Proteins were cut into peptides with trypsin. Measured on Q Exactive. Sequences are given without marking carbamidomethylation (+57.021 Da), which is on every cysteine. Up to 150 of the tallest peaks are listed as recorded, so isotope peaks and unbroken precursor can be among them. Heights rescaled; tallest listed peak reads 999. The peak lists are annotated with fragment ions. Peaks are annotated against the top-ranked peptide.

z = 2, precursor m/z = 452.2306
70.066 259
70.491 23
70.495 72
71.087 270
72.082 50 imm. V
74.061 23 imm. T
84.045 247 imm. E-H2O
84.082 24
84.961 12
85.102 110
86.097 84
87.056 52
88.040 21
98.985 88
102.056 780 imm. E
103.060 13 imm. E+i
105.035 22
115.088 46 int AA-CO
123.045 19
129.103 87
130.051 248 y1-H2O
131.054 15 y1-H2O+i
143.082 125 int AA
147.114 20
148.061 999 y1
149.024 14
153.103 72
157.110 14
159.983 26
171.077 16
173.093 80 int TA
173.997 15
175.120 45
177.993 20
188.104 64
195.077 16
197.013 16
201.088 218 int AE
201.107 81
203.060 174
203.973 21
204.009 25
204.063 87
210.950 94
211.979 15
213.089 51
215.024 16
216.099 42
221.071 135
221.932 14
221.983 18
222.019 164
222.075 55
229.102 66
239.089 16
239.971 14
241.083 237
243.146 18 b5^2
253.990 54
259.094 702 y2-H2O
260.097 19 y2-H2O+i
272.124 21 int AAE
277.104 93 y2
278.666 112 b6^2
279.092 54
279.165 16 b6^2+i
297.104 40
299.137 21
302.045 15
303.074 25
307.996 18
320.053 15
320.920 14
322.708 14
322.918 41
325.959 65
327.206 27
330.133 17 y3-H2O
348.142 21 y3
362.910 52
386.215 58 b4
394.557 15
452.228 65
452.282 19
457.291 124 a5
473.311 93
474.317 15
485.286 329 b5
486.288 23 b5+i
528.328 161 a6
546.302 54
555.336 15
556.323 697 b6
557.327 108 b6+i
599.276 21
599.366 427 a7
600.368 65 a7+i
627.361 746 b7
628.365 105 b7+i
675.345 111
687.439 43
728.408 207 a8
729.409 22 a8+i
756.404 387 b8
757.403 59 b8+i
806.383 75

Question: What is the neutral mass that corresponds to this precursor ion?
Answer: 902.447 Da, i.e. (m/z − 1.00728) × 2.

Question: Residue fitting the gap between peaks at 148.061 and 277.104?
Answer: Spacing 129.043 -> glutamate (E), residue mass 129.043.

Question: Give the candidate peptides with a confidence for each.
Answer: RGTAVAAEE - almost certain, 99%

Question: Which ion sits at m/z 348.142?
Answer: At m/z 348.142: y3, corresponding to the last 3 residues (AEE), charge 1+.

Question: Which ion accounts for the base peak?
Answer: The peak at m/z 148.061 is the ion y1, which here means the last residue (E), charge 1+.

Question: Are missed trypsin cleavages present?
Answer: After R1; 1 in total.

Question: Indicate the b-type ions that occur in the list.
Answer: b4, b5, b6, b7 and b8.